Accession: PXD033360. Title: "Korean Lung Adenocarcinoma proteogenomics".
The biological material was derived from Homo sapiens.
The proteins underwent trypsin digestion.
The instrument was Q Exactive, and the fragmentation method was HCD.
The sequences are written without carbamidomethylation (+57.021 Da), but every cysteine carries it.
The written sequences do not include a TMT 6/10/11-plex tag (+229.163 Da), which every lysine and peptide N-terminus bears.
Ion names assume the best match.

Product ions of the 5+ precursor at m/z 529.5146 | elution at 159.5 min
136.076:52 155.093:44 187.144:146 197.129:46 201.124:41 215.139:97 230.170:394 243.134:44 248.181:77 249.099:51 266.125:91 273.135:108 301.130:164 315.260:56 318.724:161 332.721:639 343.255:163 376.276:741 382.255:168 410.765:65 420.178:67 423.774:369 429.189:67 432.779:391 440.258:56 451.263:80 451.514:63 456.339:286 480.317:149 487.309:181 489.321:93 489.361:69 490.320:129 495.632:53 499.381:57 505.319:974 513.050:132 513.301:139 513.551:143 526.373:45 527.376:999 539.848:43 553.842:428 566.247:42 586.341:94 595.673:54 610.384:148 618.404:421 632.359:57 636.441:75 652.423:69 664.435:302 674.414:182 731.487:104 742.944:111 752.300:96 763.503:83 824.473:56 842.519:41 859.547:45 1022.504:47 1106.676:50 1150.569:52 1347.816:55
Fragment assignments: 376.28 [y1+], 505.32 [y2+], 618.40 [y3+], 731.49 [y4+], 859.55 [y5+], 343.26 [b1+], 456.34 [b2+], 527.38 [b3+], 664.44 [b4+], 332.72 [b4++], 763.50 [b5+], 382.26 [b5++], 432.78 [b6++], 489.32 [b7++], 1106.68 [b8+], 553.84 [b8++], 610.38 [b9++], 1347.82 [b10+], 674.41 [b10++], 742.94 [b11++], 495.63 [b11+++], 824.47 [b12++], 595.67 [b13+++], 487.31 [y2-H2O+], 842.52 [y5-NH3+], 423.77 [b6-H2O++], 480.32 [b7-H2O++], 315.26 [a1+], 499.38 [a3+], 636.44 [a4+], 187.14 [internal TL-CO], 197.13 [internal TL-H2O], 201.12 [internal VT], 215.14 [internal TL], 243.13 [internal LE], 266.13 [internal QH], 273.14 [internal HY-CO], 301.13 [internal HY], 429.19 [internal QHY], 566.25 [internal QHYH], 136.08 [immonium Y], 230.17 [intact tag]
Plausible peptides:
#1 LLAHVTLELQHYHQLLEK 99%
Chemical formula: C117[13C]8H201N29[15N]2O31
Monoisotopic mass: 2642.5314 Da
Error: +2.0 ppm
Intensity explained: 83%
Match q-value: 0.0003
From protein: Methionine--tRNA ligase, cytoplasmic (MARS1, P56192)
Residues: 681-698
Neutral mass: 2642.537 Da